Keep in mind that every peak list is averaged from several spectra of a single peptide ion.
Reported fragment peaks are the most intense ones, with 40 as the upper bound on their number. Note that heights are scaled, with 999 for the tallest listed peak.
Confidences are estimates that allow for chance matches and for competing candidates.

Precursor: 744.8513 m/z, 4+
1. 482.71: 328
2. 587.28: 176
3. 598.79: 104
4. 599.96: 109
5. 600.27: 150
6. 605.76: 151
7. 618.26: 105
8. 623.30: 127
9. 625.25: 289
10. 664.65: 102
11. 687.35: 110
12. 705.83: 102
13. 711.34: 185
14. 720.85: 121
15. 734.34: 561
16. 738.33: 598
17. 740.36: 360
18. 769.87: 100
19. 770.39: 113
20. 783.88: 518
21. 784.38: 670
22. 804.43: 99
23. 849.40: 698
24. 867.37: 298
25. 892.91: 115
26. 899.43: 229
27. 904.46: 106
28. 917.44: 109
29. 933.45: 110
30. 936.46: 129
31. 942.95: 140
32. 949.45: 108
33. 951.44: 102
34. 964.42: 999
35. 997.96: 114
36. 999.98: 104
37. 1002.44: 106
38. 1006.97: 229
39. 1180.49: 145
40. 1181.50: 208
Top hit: GPFSVHHASLYVDGVMVSEPELYDDGR (fairly confident, 90%)
Modified residues: none
Theoretical neutral mass: 2975.3760 Da
Backbone bonds with an ion: 10 of 26
Matched peaks: 625.25 -> y5, 738.33 -> y6, 867.37 -> y7, 964.42 -> y8, 1180.49 -> y10, 598.79 -> b11++, 705.83 -> b13++, 734.34 -> b14++, 783.88 -> b15++, 849.40 -> b16++, 1006.97 -> b19++, 933.45 -> b18-H2O++, 997.96 -> b19-H2O++, 618.26 -> int(PELYD), 784.38 -> b15++ iso1, 1181.50 -> y10 iso1

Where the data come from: The sample was sourced from Zea mays. Fragment ions were generated by CID.